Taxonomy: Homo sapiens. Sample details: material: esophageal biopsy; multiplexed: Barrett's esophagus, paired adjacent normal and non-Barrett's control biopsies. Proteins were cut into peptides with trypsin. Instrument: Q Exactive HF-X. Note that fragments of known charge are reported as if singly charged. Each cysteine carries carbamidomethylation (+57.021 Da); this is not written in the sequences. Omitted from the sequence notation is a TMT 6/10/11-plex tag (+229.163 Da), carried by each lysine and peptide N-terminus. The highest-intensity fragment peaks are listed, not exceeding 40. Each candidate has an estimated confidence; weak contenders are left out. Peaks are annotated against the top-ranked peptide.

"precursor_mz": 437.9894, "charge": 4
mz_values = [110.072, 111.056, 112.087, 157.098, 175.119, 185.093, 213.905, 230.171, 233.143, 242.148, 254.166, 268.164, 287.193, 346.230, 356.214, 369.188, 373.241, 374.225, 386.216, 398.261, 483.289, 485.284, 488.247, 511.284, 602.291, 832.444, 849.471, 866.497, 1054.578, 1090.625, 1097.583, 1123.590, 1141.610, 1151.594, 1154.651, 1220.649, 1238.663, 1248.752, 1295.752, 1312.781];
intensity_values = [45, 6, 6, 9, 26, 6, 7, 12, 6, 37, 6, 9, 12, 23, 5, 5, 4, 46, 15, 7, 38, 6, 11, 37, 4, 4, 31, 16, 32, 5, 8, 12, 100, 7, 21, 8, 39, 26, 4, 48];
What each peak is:
| m/z | ion |
|---|---|
| 175.119 | y1 |
| 386.216 | y3 |
| 485.284 | y4 |
| 866.497 | y7 |
| 1054.578 | y9 |
| 1141.610 | y10 |
| 1238.663 | y11 |
| 287.193 | b1 |
| 374.225 | b2 |
| 511.284 | b3 |
| 369.188 | y3-17 |
| 849.471 | y7-17 |
| 1123.590 | y10-18 |
| 1220.649 | y11-18 |
| 356.214 | b2-18 |
| 346.230 | a2 |
| 483.289 | a3 |
| 157.098 | internal PS-28 |
| 185.093 | internal PS |
| 110.072 | imm H |
| 112.087 | imm R-17 |
| 230.171 | cleaved tag |
Likeliest peptide: GSHPSSTPQRVPNR [firm]
PTMs: only the fixed ones | Intensity explained: 71% | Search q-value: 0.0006 | Protein's organism: Homo sapiens | Measured neutral mass: 1747.928 Da | Stretches of unproven order: S6-T7, P8-R10, P12-N13